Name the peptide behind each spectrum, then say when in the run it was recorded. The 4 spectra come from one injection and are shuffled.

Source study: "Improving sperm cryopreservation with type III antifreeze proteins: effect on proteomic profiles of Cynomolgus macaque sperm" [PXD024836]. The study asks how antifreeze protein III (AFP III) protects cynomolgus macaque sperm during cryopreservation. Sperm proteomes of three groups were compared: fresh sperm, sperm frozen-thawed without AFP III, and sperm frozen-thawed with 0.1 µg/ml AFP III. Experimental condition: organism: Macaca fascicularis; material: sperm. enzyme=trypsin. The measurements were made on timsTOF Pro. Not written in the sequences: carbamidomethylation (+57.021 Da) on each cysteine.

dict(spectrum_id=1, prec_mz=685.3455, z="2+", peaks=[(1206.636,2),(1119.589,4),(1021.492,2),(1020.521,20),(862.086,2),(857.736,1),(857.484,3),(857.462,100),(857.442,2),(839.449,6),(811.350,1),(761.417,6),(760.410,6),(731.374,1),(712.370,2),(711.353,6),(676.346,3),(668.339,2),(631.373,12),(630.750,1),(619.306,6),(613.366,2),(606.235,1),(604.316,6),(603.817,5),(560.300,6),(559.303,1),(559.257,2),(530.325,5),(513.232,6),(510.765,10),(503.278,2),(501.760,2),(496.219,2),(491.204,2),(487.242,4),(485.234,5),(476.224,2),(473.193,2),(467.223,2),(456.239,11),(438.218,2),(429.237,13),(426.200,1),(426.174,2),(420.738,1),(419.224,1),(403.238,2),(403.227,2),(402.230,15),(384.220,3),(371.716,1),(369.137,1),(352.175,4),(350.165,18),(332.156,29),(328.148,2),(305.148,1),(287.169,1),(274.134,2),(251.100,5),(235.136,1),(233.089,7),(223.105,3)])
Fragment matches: y4+ (402.23) | y5+ +K (530.33) | y6+ +T (631.37) | y7+ +E (760.41) | y8+ +P (857.46) | y8++ (429.24) | y9+ +Y (1020.52) | y9++ (510.77) | y10+ +V (1119.59) | y10++ (560.30) | y11+ +S (1206.64) | y11++ (603.82) | b2+ +YS (251.10) | b3+ +V (350.17) | b4+ +Y (513.23) | y3-H2O+ (287.17) | y4-H2O+ (384.22) | y6-H2O+ (613.37) | y8-H2O+ (839.45) | y9-H2O++ (501.76) | b2-H2O+ (233.09) | b3-H2O+ (332.16) | b8-NH3++ (476.22) | a2+ (223.11) | a4+ (485.23) | precursor-H2O++ (676.35) | PET internal (328.15) | PETK internal (456.24) | y11++ 13C (604.32)
First choice: YSVYPETKPSAK
Assignment confidence: secure, 99%
tR = 8.6 min

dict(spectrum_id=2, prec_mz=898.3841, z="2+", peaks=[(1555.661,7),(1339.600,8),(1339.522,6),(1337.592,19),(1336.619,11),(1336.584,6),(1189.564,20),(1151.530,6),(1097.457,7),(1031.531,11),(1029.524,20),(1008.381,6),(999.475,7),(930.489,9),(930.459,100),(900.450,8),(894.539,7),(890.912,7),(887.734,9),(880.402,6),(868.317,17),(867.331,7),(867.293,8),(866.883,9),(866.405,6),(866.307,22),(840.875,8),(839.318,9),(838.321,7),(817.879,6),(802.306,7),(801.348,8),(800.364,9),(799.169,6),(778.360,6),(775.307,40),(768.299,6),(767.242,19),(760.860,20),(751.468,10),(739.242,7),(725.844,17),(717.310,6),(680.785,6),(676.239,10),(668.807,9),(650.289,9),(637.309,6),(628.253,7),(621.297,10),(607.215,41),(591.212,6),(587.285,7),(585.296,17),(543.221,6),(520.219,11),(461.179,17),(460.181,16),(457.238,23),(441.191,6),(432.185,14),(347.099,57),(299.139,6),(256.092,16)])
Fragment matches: y3+ +FYK (457.24) | y4+ +Q (585.30) | y7+ +PTF (930.46) | y8+ +V (1029.52) | y9+ +C (1189.56) | y10+ +M[Oxidation] (1336.58) | y10++ (668.81) | y12++ +AI (760.86) | y13++ +C (840.88) | b3+ +DCA (347.10) | b4+ +I (460.18) | b5+ +M[Oxidation] (607.22) | b6+ +C (767.24) | b7+ +V (866.31) | b11+ (1339.52) | b5-CH4SO+ (543.22) | a4+ (432.19) | a7+ (838.32) | IM[Oxidation]CV internal (520.22) | PTFQF internal (621.30)
First choice: DCAIM[Oxidation]CVPTFQFYK
Assignment confidence: secure, 99%
tR = 57.5 min

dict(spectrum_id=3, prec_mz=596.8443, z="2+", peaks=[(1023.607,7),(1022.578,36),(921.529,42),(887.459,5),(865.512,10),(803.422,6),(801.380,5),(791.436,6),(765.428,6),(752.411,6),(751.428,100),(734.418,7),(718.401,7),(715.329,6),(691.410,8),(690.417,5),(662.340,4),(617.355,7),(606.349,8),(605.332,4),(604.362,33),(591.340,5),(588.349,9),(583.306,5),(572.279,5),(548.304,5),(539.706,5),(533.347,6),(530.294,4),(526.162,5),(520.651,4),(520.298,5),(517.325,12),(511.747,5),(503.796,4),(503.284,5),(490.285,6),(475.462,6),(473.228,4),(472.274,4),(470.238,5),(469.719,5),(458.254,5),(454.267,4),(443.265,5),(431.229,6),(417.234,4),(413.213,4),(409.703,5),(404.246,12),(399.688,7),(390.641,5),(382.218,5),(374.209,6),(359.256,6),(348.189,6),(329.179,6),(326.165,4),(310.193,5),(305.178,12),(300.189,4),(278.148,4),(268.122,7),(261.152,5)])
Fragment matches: y3+ +TGK (305.18) | y4+ +V (404.25) | y5+ +L (517.33) | y6+ +S (604.36) | y7+ +F (751.43) | y9+ +GI (921.53) | y10+ +T (1022.58) | b4+ (329.18) | y10-NH3++ (503.28) | SLV internal (300.19) | IFS internal (348.19)
First choice: AVTGIFSLVTGK
Assignment confidence: secure, 99%
tR = 59.6 min

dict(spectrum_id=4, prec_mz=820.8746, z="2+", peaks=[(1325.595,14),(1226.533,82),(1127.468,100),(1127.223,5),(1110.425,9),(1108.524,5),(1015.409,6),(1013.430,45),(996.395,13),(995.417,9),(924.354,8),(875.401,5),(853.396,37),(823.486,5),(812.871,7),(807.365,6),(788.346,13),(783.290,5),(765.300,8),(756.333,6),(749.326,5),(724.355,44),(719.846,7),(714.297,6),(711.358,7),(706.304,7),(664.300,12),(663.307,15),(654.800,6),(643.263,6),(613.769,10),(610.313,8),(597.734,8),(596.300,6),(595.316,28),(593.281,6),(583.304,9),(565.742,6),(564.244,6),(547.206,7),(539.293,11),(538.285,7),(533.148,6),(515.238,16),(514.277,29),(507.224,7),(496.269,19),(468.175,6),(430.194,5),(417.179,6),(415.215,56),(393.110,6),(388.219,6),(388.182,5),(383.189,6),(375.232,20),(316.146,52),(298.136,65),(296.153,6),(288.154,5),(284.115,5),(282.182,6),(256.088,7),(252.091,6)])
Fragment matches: y3+ +SLR (375.23) | y4+ +Y (538.29) | y5+ +G (595.32) | y6+ +E (724.36) | y7+ +E (853.40) | y8+ +C (1013.43) | y8++ (507.22) | y9+ +N (1127.47) | y9++ (564.24) | y10+ +V (1226.53) | y10++ (613.77) | y11+ +V (1325.60) | y11++ (663.31) | y12++ +I (719.85) | b3+ +DSI (316.15) | b4+ +V (415.22) | b5+ +V (514.28) | b7+ +NC (788.35) | y8-H2O+ (995.42) | y8-NH3+ (996.40) | y9-NH3+ (1110.43) | y11-NH3++ (654.80) | b3-H2O+ (298.14) | b5-H2O+ (496.27) | b6-H2O+ (610.31) | a3+ (288.15)
First choice: DSIVVNCEEGYSLR
Assignment confidence: secure, 99%
tR = 35.3 min